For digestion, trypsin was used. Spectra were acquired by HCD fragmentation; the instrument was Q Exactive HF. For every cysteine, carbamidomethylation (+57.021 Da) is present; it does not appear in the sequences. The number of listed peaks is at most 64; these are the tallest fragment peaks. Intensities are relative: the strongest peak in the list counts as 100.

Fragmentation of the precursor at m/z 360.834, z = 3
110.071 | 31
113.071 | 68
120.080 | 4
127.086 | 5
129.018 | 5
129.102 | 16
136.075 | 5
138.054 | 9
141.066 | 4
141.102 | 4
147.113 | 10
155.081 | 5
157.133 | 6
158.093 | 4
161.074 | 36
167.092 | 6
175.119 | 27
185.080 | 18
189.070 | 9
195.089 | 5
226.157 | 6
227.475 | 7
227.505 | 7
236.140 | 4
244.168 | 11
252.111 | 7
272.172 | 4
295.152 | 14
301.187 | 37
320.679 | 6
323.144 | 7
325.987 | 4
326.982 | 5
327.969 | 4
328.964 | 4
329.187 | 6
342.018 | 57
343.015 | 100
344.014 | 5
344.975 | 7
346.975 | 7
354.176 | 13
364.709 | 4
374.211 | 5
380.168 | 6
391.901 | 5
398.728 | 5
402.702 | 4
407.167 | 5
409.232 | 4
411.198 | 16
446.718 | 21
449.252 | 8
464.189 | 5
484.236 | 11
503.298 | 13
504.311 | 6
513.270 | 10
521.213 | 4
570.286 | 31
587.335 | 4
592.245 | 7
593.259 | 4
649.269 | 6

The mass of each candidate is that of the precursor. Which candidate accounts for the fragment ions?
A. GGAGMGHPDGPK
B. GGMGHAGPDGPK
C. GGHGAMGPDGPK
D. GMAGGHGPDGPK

Select D (GMAGGHGPDGPK). For the b and y ions, the match counts are 5 for A, 5 for B, 7 for C and 9 for D.

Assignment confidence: 0.99
Fragment matches:
imm(H)	110.071
y1-H2O+	129.102
y1+	147.113
a2+	161.074
b2+	189.070
y2-H2O+	226.157
y2+	244.168
internal GGH	252.111
y3+	301.187
internal AGGH	323.144
y7++	354.176
internal HGPD	407.167
y9++	411.198
y10++	446.718
y5+	513.270
y6+	570.286